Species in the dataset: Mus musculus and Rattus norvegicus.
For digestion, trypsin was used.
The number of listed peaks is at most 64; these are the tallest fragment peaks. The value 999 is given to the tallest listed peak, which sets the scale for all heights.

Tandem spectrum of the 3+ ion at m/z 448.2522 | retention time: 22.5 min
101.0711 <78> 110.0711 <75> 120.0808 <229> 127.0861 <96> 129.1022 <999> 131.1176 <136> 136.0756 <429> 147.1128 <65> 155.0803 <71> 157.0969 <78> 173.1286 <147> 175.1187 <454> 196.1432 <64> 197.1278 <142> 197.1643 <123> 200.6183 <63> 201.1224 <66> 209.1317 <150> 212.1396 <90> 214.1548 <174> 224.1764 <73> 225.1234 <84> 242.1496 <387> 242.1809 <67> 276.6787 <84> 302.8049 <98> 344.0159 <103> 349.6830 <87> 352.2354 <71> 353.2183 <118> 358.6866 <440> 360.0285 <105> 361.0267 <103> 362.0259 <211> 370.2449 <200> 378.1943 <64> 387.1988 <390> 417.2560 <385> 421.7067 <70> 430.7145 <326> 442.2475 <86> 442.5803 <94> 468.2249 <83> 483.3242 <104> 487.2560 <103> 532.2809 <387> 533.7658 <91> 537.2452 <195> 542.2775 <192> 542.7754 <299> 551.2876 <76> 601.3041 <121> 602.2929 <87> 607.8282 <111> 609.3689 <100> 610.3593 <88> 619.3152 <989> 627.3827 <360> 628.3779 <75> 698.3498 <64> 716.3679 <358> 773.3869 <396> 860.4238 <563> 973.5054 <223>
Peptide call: KLQLSGPSDNKR
Estimated confidence: 99%
Molecular formula: C56H99N19O19 | Explained intensity: 70% | Bonds covered: 10 of 11 | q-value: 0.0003 | Neutral mass: 1341.735 Da | Order taken from the database: N10-K11
Peak identities:
101.0711 <78> [imm Q] 110.0711 <75> [none] 120.0808 <229> [none] 127.0861 <96> [GP-28 internal] 129.1022 <999> [none] 131.1176 <136> [none] 136.0756 <429> [none] 147.1128 <65> [none] 155.0803 <71> [GP internal] 157.0969 <78> [none] 173.1286 <147> [LS-28 internal] 175.1187 <454> [y1] 196.1432 <64> [none] 197.1278 <142> [none] 197.1643 <123> [none] 200.6183 <63> [y3-17^2] 201.1224 <66> [LS internal] 209.1317 <150> [y3^2] 212.1396 <90> [none] 214.1548 <174> [LQ-28 internal] 224.1764 <73> [b2-18] 225.1234 <84> [none] 242.1496 <387> [LQ internal] 242.1809 <67> [none] 276.6787 <84> [b5-18^2] 302.8049 <98> [none] 344.0159 <103> [none] 349.6830 <87> [y6-18^2] 352.2354 <71> [b3-18] 353.2183 <118> [b3-17] 358.6866 <440> [y6^2] 360.0285 <105> [none] 361.0267 <103> [none] 362.0259 <211> [none] 370.2449 <200> [b3] 378.1943 <64> [y7-18^2] 387.1988 <390> [y7^2] 417.2560 <385> [y3] 421.7067 <70> [y8-18^2] 430.7145 <326> [y8^2] 442.2475 <86> [parent-18^3] 442.5803 <94> [parent-17^3] 468.2249 <83> [none] 483.3242 <104> [b4] 487.2560 <103> [y9^2] 532.2809 <387> [y4] 533.7658 <91> [none] 537.2452 <195> [none] 542.2775 <192> [y10-18^2] 542.7754 <299> [y10-17^2] 551.2876 <76> [y10^2] 601.3041 <121> [y5-18] 602.2929 <87> [y5-17] 607.8282 <111> [y11^2] 609.3689 <100> [b6-18] 610.3593 <88> [b6-17] 619.3152 <989> [y5] 627.3827 <360> [b6] 628.3779 <75> [none] 698.3498 <64> [none] 716.3679 <358> [y6] 773.3869 <396> [y7] 860.4238 <563> [y8] 973.5054 <223> [y9]